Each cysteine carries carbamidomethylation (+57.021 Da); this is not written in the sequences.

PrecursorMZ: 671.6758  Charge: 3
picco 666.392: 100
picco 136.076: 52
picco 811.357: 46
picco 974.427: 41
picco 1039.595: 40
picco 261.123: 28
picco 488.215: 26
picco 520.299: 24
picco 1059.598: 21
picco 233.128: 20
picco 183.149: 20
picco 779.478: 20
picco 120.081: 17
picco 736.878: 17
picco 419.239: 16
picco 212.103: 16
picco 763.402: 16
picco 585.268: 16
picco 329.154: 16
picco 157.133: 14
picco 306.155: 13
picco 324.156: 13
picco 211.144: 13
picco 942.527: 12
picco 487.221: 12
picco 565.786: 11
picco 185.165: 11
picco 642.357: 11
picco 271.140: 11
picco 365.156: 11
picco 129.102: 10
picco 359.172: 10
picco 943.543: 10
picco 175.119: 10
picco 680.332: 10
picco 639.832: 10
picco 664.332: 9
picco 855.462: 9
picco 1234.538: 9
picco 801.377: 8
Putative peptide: PNFEPPQ[Deamidated]YPYIPAHITK, confident
Bonds covered: 9 of 16
Protein's organism: Homo sapiens
Order taken from the database: P1-N2, P6-Q7, P12-K17
Matched peaks:
m/z 120.081: immonium F
m/z 129.102: y1-H2O
m/z 136.076: immonium Y
m/z 183.149: int(IP-CO)
m/z 211.144: int(IP)
m/z 212.103: b2
m/z 233.128: int(YP-CO)
m/z 261.123: int(YP)
m/z 306.155: int(PAH)
m/z 324.156: int(EPP)
m/z 359.172: b3
m/z 419.239: int(IPAH)
m/z 487.221: int(PPQ[Deamidated]Y)
m/z 488.215: b4
m/z 520.299: y9(2+)
m/z 585.268: b5
m/z 666.392: y6
m/z 763.402: y13(2+)
m/z 779.478: y7
m/z 811.357: b7
m/z 942.527: y8
m/z 974.427: b8
m/z 1039.595: y9
m/z 1234.538: b10

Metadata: The biological source of the sample is Homo sapiens. The peptides come from proteins digested with trypsin. How were the ions fragmented? By HCD.